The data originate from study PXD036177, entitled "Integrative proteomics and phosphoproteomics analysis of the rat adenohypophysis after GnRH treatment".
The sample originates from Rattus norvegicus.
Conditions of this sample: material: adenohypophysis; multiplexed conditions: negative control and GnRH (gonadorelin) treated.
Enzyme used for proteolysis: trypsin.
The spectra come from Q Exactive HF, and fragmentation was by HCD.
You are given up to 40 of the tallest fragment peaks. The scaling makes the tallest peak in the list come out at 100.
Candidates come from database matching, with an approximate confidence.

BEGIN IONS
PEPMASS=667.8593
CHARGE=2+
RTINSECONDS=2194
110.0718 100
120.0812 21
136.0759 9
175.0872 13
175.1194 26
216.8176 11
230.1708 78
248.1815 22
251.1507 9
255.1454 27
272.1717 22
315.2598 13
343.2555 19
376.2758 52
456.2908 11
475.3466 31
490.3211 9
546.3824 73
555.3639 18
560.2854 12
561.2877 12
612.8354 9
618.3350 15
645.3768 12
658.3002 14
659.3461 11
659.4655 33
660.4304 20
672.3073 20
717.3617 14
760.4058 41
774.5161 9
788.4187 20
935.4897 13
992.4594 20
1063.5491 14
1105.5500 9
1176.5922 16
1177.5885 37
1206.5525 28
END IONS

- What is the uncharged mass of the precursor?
  1333.704 Da, calculated as (m/z − 1.00728) × 2.

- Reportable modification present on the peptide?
  Yes; a TMT 6/10/11-plex tag on the N-terminus.

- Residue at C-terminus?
  Arginine (R)

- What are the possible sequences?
  [TMT6plex]-LMNEAFQPR (0.99)

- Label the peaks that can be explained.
  175.1194,y1+
272.1717,y2+
618.3350,y5+
992.4594,y8+
343.2555,b1+
788.4187,b5+
935.4897,b6+
1063.5491,b7+
255.1454,y2-NH3+
456.2908,b2-H2O+
315.2598,a1+
659.3461,p-NH3++
120.0812,imm F
230.1708,tag ion

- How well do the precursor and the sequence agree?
  The calculated m/z equals 667.8580; accordingly, the error equals +1.9 ppm.